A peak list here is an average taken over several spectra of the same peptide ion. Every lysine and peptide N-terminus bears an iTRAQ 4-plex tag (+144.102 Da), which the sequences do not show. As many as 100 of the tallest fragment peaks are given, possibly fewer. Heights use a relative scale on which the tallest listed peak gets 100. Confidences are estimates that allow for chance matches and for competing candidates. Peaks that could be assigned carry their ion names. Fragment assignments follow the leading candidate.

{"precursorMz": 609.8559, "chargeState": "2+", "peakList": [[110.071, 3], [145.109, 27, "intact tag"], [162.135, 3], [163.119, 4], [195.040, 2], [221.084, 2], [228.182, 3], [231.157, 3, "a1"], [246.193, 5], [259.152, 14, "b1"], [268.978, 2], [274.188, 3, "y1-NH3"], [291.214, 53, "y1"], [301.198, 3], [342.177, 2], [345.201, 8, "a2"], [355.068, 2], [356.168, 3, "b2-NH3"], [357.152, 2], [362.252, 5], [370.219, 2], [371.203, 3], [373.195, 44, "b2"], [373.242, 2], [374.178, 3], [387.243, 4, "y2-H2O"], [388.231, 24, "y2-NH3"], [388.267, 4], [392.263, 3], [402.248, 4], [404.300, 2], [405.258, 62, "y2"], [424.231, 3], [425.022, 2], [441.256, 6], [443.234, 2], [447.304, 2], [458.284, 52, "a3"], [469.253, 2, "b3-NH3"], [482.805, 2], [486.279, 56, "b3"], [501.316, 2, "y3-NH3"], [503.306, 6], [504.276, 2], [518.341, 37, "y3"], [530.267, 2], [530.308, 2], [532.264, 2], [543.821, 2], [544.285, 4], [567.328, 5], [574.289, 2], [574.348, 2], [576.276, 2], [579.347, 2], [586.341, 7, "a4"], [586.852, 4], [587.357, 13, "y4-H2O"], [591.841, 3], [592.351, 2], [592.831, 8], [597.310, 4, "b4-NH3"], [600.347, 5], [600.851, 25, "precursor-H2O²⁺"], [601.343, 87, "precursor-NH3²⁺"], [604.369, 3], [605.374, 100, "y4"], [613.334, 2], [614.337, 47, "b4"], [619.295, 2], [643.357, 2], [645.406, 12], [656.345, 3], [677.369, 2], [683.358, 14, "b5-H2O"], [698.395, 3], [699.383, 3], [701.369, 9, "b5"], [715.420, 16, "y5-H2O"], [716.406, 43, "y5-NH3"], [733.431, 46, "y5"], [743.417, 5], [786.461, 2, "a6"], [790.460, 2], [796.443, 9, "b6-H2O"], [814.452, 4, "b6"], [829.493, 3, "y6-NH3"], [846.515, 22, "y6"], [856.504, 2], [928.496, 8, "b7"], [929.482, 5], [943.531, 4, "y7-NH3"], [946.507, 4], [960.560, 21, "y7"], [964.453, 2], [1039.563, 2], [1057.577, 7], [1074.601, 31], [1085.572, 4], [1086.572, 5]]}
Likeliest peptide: NNIQSLNK
Estimated probability: 0.99
Other candidates: n/a
Elemental formula: C46[13C]6H91N15[15N]2O16; Matched intensity: 79%; Stretches of unproven order: none

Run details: Biological source: Plasmodium falciparum. Precursors were fragmented using HCD.